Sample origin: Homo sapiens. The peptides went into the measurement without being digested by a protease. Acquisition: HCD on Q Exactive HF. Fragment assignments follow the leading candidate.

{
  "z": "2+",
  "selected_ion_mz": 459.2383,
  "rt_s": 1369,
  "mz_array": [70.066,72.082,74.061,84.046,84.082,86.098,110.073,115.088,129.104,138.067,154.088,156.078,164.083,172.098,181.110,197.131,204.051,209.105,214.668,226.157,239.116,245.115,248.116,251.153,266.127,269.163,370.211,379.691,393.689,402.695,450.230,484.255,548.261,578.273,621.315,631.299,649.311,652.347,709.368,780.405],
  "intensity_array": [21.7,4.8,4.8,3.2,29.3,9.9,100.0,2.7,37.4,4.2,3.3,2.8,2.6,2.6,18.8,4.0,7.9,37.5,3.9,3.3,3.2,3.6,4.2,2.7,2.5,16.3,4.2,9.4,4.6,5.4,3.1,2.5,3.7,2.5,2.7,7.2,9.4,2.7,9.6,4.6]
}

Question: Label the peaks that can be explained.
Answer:
- y2+ +HL, 269.163
- y3+ +T, 370.211
- y4+ +N, 484.255
- y6+ +PA, 652.347
- y7+ +G, 709.368
- y8+ +A, 780.405
- b2+ +HA, 209.105
- b3+ +G, 266.127
- b6+ +PAN, 548.261
- b7+ +T, 649.311
- b8++ +H, 393.689
- y2-H2O+, 251.153
- b3-H2O+, 248.116
- b7-H2O+, 631.299
- a2+, 181.110
- a7+, 621.315
- parent-H2O++, 450.230
- int(TH), 239.116
- immonium P, 70.066
- immonium T, 74.061
- immonium L/I, 86.098
- immonium H, 110.073

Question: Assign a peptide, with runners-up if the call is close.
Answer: HAGPANTHL
Posterior probability: 99%

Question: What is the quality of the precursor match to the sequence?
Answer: m/z (calc) = 459.2330; error = +11.5 ppm.

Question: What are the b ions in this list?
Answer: b2, b3, b6, b7 and b8.

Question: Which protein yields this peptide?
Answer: Homer protein homolog 2 (HOMER2, Q9NSB8), residues 154 to 162.

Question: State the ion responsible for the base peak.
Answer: What appears at m/z 110.073 is immonium H, namely the immonium ion of histidine.